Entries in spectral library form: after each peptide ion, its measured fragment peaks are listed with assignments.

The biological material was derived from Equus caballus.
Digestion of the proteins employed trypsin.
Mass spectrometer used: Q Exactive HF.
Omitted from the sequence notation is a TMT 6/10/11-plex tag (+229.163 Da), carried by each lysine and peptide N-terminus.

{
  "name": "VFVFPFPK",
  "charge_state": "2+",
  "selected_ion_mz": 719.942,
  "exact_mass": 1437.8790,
  "mz": [120.081,136.076,158.092,175.119,176.159,217.133,229.167,230.170,247.144,248.181,299.951,301.243,317.203,328.235,329.238,343.254,376.275,414.328,441.319,442.322,448.311,472.326,473.328,476.307,476.364,547.379,575.375,589.391,594.427,595.433,607.402,620.396,694.449,703.169,717.449,722.443,864.518,966.564,1110.652,1281.757],
  "RelativeIntensity": [88,70,45,134,66,90,52,999,52,91,51,454,52,84,858,53,135,57,54,363,91,56,999,594,58,118,478,93,68,179,76,108,82,159,471,338,156,66,77,64],
  "annotation": ["imm F","","","","","","","tag ion","int FV","","","a1","","","b1","","y1","","","","a2","","y2","b2","","a3","b3","","","","","y3","a4","","y4","b4","y5","b6","y7",""]
}
Conf.: 99%

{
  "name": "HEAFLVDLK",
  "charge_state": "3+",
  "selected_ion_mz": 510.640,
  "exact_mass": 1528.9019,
  "mz": [110.071,112.076,120.081,175.119,175.156,185.165,187.108,201.123,215.103,230.170,233.165,234.642,248.181,248.639,270.160,284.158,339.234,343.254,343.694,357.692,367.229,376.275,456.337,468.276,488.358,489.359,496.271,539.313,566.303,567.308,585.383,586.377,603.384,604.386,686.382,703.454,714.376,799.466,816.539,827.461],
  "RelativeIntensity": [99,31,824,39,36,68,41,79,32,416,55,49,73,283,95,489,50,38,221,141,256,661,41,50,32,662,407,92,48,999,37,60,38,723,234,330,797,61,45,163],
  "annotation": ["imm H","","imm F","","","","int VD-28","","int VD","tag ion","","","","b2^2","","b3^2","a1","","","b4^2","b1","y1","","a2","","y2","b2","a3","","b3","","y3-18","","y3","a4","y4","b4","a5","y5","b5"]
}
Conf.: 99%

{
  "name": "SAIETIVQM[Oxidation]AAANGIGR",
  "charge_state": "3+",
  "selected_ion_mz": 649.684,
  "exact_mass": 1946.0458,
  "mz": [110.072,120.081,167.093,175.119,195.076,195.087,228.134,230.170,232.140,248.180,259.074,357.205,376.275,388.239,402.245,473.328,494.247,501.287,501.323,516.289,564.855,572.323,587.325,600.373,630.366,658.363,678.418,687.385,703.418,713.403,729.399,731.413,812.436,826.486,844.497,876.434,923.469,940.496,943.567,944.566],
  "RelativeIntensity": [759,147,91,177,112,105,140,436,123,790,100,111,197,218,110,107,114,230,365,159,97,127,292,228,561,393,434,108,105,475,443,999,272,139,411,102,160,272,146,150],
  "annotation": ["","","","y1","","","int VQ","tag ion","y2","","","","","b2","y4","a3","","","b3","y5","","","y6","","b4","y7","","","a5","b5-18","y8","b5","y9-64","b6-18","b6","y9","","y10-64","b7","b7 M+1"]
}
Conf.: 99%

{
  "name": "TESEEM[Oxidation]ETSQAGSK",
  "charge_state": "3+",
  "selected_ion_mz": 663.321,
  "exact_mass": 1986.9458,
  "mz": [171.076,175.119,213.086,216.097,230.170,258.155,259.074,277.084,331.217,351.210,376.275,388.116,458.699,460.260,463.307,476.710,509.232,519.326,520.329,547.292,550.750,559.754,560.257,591.366,620.407,626.812,630.342,630.844,648.339,676.334,702.397,715.428,719.424,777.385,805.377,806.455,888.414,952.413,1017.461,1081.454],
  "RelativeIntensity": [98,184,69,146,482,80,130,183,93,106,402,79,78,172,228,67,127,68,999,166,100,86,95,771,87,274,135,544,86,419,127,82,133,141,672,194,159,201,137,178],
  "annotation": ["","","","int SQ","tag ion","","int EM[Oxidation]-18","int EM[Oxidation]","b1","y5-18^2","y1","","","b2","y2","","","","y3","b3","","","","y4","","","","","a4","b4","y5-17","","y5","a5","b5","y6","b6-64","b6","b7-64","b7"]
}
Conf.: 99%

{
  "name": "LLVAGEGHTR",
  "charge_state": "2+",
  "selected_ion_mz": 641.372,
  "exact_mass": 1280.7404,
  "mz": [110.072,175.119,183.149,188.159,195.088,211.144,230.170,248.180,276.166,288.203,315.259,323.234,343.254,376.275,396.198,428.343,453.220,456.338,470.246,489.800,503.797,555.406,587.334,626.443,632.373,632.865,656.310,683.464,727.347,784.512,812.507,826.416,869.529,939.499,1052.583,1107.597,1109.607,1123.622,1124.621,1126.630],
  "RelativeIntensity": [611,367,80,74,71,73,999,231,67,115,282,65,495,84,63,58,58,315,286,68,66,205,73,108,67,119,93,98,220,64,143,236,237,329,145,57,57,244,408,338],
  "annotation": ["imm H","y1","","","int GH","","tag ion","","y2","","a1","","b1","","y3-17","a2","y4-17","b2","y4","","b8^2","b3","","b4","p-18^2","p-17^2","y6","b5","y7","a6","b6","y8","b7","y9","","","","","",""]
}
Conf.: 99%